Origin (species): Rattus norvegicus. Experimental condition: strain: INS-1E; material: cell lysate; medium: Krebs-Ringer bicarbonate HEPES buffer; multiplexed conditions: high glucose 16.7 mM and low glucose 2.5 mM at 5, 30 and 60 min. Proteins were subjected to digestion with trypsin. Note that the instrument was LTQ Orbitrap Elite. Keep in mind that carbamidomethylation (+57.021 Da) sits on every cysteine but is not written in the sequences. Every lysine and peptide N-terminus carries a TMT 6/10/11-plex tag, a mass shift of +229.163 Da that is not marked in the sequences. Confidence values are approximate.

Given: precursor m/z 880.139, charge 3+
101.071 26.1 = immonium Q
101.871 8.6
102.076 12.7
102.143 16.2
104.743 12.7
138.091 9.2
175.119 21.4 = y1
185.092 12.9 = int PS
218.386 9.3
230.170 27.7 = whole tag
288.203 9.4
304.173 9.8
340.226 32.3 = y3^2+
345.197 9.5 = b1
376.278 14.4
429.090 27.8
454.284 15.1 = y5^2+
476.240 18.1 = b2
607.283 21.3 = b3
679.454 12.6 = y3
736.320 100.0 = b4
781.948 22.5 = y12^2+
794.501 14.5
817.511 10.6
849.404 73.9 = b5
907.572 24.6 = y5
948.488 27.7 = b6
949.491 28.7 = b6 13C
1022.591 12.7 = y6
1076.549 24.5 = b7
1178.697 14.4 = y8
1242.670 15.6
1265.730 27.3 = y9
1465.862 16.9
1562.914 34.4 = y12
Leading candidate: DMMELVQPSISGVDLDKFR (secure, 99%)
Elemental formula: C110[13C]8H194N26[15N]2O35S2; Calculated monoisotopic mass: 2637.3912 Da; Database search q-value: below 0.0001; From protein: Secretagogin (Scgn, Q6R556); Protein positions: 228-246; Taxon: Rattus norvegicus; Neutral mass: 2637.395 Da